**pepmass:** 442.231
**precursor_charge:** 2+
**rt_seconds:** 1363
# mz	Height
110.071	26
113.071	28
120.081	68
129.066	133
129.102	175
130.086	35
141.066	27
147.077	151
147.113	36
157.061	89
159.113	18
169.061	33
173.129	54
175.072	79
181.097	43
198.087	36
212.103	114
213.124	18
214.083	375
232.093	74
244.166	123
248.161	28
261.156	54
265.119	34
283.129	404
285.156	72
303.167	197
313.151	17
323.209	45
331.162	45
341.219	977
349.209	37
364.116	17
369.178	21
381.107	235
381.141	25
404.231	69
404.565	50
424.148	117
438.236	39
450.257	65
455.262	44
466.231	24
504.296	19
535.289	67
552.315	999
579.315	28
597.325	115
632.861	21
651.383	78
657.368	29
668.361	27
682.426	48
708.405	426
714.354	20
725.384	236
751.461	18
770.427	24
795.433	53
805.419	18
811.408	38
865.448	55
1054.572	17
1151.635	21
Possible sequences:
1) GTGAFTTTK (0.90)
Modifications: none
Chemical formula: C38H62N10O14
Calculated monoisotopic mass: 882.4447 Da
Matched intensity: 14%
Bond coverage: 7 of 8
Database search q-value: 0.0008
From protein: Cytospin-B (SPECC1, Q5M775)
Species: Homo sapiens
Order not fixed by the main ion series: G1-T2
Assigned peaks: 120.081 imm F | 129.102 y1-H2O | 130.086 y1-NH3 | 141.066 b2-H2O | 147.113 y1 | 198.087 b3-H2O | 248.161 y2 | 349.209 y3 | 450.257 y4 | 579.315 y5-H2O | 597.325 y5 | 668.361 y6 | 725.384 y7
Likely interfering peptide: SSGVPNPPK, 2+, precursor 441.74. Ions: 175.072 b2 | 232.093 b3 | 244.166 y2 | 331.162 b4 | 341.219 y3 | 455.262 y4 | 552.315 y5 | 651.383 y6 | 708.405 y7 | 795.433 y8

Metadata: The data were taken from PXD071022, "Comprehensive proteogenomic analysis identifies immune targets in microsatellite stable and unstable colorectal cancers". Biological source: Homo sapiens. Recorded for this sample: material: primary tumor tissue (colon); clinical group: colorectal adenocarcinoma; extract: HLA class I peptides (W6/32 immunoprecipitation). These are peptides measured without any protease digest. Mass spectrometer used: Orbitrap Ascend.